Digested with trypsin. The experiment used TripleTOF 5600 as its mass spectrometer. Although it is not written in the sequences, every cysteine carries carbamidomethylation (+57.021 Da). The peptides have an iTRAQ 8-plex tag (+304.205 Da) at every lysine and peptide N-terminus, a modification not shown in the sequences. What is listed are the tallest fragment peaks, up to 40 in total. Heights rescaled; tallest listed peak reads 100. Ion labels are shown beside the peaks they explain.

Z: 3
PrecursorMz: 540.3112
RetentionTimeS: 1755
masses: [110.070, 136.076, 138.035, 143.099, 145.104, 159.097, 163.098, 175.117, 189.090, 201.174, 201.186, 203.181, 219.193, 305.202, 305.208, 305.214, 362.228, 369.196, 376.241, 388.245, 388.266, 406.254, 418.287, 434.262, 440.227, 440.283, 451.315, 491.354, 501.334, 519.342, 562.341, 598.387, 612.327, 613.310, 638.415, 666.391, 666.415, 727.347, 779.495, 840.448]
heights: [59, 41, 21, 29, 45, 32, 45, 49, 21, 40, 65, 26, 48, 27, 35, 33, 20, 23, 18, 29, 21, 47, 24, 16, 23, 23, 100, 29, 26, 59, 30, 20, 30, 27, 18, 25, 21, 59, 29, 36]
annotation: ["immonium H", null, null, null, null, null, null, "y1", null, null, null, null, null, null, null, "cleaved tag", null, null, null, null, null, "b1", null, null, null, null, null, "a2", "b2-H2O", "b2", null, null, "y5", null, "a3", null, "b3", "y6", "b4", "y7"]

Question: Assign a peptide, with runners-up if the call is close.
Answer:
1. TLFLLDTAHQR: 99%

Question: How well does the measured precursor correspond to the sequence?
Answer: A theoretical m/z of 540.3121 puts the error at -1.7 ppm.

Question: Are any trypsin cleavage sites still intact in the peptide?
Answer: Count: 0.